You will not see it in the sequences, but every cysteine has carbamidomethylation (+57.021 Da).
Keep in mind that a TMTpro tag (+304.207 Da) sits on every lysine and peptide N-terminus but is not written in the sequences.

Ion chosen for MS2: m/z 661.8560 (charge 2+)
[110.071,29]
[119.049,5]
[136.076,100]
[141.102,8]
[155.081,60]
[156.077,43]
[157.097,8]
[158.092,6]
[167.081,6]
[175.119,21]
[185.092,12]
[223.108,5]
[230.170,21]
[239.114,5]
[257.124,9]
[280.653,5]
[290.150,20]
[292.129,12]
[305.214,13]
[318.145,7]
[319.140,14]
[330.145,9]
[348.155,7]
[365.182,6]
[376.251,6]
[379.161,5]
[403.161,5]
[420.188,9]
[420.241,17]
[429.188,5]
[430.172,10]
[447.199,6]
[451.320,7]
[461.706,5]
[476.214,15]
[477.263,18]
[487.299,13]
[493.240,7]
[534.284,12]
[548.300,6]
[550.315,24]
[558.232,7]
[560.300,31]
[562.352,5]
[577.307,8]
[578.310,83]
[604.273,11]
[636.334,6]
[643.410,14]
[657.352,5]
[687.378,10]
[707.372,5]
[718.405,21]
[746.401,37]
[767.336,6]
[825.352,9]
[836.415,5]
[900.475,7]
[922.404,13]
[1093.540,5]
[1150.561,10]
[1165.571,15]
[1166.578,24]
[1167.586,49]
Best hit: AMEAEAAGLR (0.90)
Modifications: only the fixed ones
Calculated mass: 1321.6985 Da
Precursor error: -0.8 ppm
Share of listed intensity explained: 9%
Cleavages seen: 5 of 9
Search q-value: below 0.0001
Protein match: Myosin-14 (MYH14, Q7Z406)
Location: 1357-1366
Protein's organism: Homo sapiens
Observed mass: 1321.697 Da
Residues whose order the peaks leave open: M2-E3, A6-L9
Ion assignments: y1 = 175.12 | y5 = 487.30 | tag ion = 305.21 | y7 = 687.38 | b3 = 636.33 | y1-NH3 = 158.09 | b1 = 376.25 | b4 = 707.37 | b5 = 836.42
Probable second peptide in the scan: DGTPAPGYPSYQQYH (3+, m/z 662.32): y1 = 156.08 | y2 = 319.14 | y3 = 447.20 | b2 = 477.26 | b3 = 578.31 | b5 = 746.40 | y6 = 825.35 | b7 = 900.48 | y7 = 922.40

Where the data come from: This one is from Homo sapiens. Protease used: trypsin. Acquired on Orbitrap Exploris 480 with HCD.